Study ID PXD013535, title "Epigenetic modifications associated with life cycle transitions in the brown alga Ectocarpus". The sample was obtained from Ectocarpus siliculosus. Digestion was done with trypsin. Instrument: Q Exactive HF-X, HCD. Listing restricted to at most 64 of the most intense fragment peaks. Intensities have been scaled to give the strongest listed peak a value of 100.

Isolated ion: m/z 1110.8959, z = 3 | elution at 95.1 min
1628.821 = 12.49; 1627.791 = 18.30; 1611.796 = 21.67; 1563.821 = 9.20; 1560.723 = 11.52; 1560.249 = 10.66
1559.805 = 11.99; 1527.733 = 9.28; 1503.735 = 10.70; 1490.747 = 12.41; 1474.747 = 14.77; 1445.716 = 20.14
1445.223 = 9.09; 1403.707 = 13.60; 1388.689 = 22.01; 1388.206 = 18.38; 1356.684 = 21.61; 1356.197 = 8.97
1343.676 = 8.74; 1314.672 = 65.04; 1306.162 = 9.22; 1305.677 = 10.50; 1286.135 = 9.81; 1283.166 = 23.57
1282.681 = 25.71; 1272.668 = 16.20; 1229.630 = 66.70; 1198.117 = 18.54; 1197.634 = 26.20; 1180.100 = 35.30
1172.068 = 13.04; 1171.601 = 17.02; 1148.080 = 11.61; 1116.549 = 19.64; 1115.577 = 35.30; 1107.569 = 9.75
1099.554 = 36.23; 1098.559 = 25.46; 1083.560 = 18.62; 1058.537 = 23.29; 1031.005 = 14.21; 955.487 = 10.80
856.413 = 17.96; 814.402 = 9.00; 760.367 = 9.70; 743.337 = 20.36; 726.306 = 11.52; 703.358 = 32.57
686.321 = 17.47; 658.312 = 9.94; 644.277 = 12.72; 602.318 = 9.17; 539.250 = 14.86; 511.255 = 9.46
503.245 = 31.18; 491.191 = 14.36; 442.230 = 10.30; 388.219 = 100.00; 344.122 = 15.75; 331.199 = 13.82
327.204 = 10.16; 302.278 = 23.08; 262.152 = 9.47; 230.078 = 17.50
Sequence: VLNDNFGIVEGLMTTVHAM(ox)TINQLTVDGPSK (confidence 0.55); or VLNDNFGIVEGLM(ox)TTVHAMTINQLTVDGPSK (confidence 0.40)
The site of the modification is ambiguous.
Organism: Ectocarpus siliculosus | Precursor neutral mass: 3329.666 Da
Peaks accounted for (first sequence): 388.22: y4, 1229.63: y23 2+, 1314.67: b24 2+, 1115.58: y21 2+, 1180.10: y22 2+, 703.36: y7, 503.25: y5, 1058.54: y10, 1356.68: b25-NH3 2+, 743.34: b7-NH3, 1445.72: y27 2+ 13C, 1083.56: b10-H2O, 1388.21: y26 2+, 1627.79: y15, 856.41: b8-NH3, 230.08: ND internal, 686.32: b6-NH3, 1272.67: y12, 344.12: NDN internal, 539.25: b5-NH3, 491.19: NDNF internal, 331.20: y3, 1490.75: y14, 1148.08: y22-CH4SO 2+, 955.49: b9-NH3, 1503.74: b14, 1305.68: b24-H2O 2+, 442.23: b4, 327.20: b3, 760.37: b7, 1306.16: b24-NH3 2+, 1563.82: y15-CH4SO, 602.32: y6, 1445.22: y27 2+, 814.40: y15 2+, 1356.20: b25-H2O 2+